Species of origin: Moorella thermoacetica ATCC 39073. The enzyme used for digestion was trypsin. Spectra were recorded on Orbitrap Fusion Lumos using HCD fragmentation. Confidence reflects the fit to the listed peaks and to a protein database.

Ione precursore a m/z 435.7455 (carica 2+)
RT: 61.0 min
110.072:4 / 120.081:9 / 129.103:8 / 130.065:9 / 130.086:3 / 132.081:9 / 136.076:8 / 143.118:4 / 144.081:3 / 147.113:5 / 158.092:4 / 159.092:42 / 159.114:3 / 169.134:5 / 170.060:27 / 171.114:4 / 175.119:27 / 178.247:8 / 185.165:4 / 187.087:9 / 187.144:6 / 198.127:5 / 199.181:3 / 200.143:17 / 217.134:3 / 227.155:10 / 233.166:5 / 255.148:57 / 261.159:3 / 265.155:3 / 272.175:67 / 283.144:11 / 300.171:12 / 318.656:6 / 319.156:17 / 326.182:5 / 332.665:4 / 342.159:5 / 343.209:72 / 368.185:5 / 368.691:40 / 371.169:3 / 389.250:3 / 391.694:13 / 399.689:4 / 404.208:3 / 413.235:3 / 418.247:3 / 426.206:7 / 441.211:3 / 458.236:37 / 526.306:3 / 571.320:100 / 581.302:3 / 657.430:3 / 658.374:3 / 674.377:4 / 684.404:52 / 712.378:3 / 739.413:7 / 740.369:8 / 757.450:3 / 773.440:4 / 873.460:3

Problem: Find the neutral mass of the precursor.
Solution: From (m/z − 1.00728) × 2 we get 869.476 Da.

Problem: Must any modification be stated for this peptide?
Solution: No, there is none to report.

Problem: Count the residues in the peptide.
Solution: It has 7 residues.

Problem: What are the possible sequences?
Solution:
1) WLIDAPR (0.99)

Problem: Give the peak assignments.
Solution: 158.092 -> y_1-NH3 | 159.092 -> imm W | 175.119 -> y_1 | 255.148 -> y_2-NH3 | 272.175 -> y_2 | 300.171 -> b_2 | 326.182 -> y_3-NH3 | 343.209 -> y_3 | 441.211 -> y_4-NH3 | 458.236 -> y_4 | 571.320 -> y_5 | 684.404 -> y_6

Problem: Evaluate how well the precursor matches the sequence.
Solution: Error +0.6 ppm vs. calculated m/z 435.7452.

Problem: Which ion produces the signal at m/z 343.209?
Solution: The peak at m/z 343.209 comes from y_3, that is, the last 3 residues (APR), charge 1+.